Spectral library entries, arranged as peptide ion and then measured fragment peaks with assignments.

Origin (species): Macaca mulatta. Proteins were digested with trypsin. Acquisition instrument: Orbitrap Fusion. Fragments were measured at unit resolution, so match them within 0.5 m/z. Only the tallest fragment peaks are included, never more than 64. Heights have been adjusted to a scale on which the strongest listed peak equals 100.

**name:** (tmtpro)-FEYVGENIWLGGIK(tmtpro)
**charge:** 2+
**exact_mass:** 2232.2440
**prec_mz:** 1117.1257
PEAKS
1065.71 | 100; 1066.26 | 87; 678.40 | 47 y4; 1390.81 | 36 y10; 1256.61 | 36 b8;
977.56 | 35 y6; 843.42 | 33 b4; 1556.80 | 32 b10 M+1; 1555.76 | 30 b10; 1257.62 | 27 b8 M+1;
791.55 | 25 y5; 1782.98 | 25 b13; 1029.40 | 24 b6; 1391.69 | 24 y10 M+1; 1442.69 | 24 b9;
451.33 | 22 y1; 978.57 | 22 y6 M+1; 1783.86 | 21 b13 M+1; 744.38 | 20 b3; 1443.68 | 18 b9 M+1;
1204.70 | 17 y8; 1143.49 | 16 b7; 1031.81 | 14; 679.39 | 14 y4 M+1; 844.41 | 14 b4 M+1;
1030.46 | 13 b6 M+1; 581.36 | 13 b2; 1085.06 | 12; 1223.65 | 12; 452.31 | 11;
1073.60 | 11 y7-17; 745.43 | 10; 1099.66 | 10; 1653.86 | 10 y12 M+1; 1144.58 | 10 b7 M+1;
1652.88 | 10 y12; 1156.00 | 9; 1205.73 | 9 y8 M+1; 621.37 | 9 y3; 1069.60 | 9;
1557.91 | 8; 1072.80 | 8; 1084.02 | 8; 1781.95 | 8 y13; 905.44 | 8;
1278.51 | 8; 1489.84 | 8 y11; 1102.10 | 7; 1490.79 | 7 y11 M+1; 1090.65 | 7 y7;
792.45 | 7 y5 M+1; 1032.36 | 7; 1073.20 | 7; 1002.36 | 7; 742.39 | 7;
883.92 | 7; 1167.00 | 7; 1085.50 | 7; 1155.48 | 6; 1612.81 | 6 b11;
1223.07 | 6; 1065.35 | 6; 1228.39 | 6; 1067.02 | 6
END
Confidence: 0.99

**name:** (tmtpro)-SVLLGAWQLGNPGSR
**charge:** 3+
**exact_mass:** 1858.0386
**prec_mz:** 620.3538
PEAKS
636.88 | 100 b9^2; 587.26 | 84 y6; 637.37 | 57; 416.21 | 54 y4; 845.52 | 51 b6;
665.36 | 47 b10^2; 516.27 | 39 b7^2; 700.26 | 34 y7; 722.41 | 31 b11^2; 530.24 | 30 y5;
665.85 | 26; 580.33 | 25 b8^2; 722.89 | 20; 846.44 | 19 b6 M+1; 656.90 | 16;
588.24 | 15; 516.75 | 14; 636.50 | 14; 828.37 | 13 y8; 608.37 | 13;
571.77 | 12 y11^2; 565.43 | 12; 637.82 | 12; 717.41 | 11 b4; 1031.59 | 10 b7;
548.38 | 10; 847.39 | 9; 605.43 | 9; 542.09 | 9; 604.38 | 8 b3;
701.33 | 8 y7 M+1; 423.22 | 8; 315.14 | 7; 417.16 | 7 y4 M+1; 564.97 | 6;
580.79 | 6; 846.89 | 6; 608.78 | 6; 531.27 | 6 y5 M+1; 666.38 | 6;
507.69 | 5; 628.36 | 5; 587.74 | 5; 790.86 | 5; 718.41 | 5 b4 M+1;
586.89 | 4; 723.42 | 4; 1032.58 | 4 b7 M+1; 1014.47 | 4 y9; 491.29 | 4 b2;
571.29 | 4; 515.79 | 4; 387.72 | 4; 570.27 | 4 y6-17; 502.21 | 4;
829.35 | 4 y8 M+1; 508.24 | 4; 664.77 | 4; 413.21 | 4; 614.72 | 4;
609.12 | 4; 599.23 | 4; 727.29 | 3; 844.53 | 3
END
Confidence: 0.99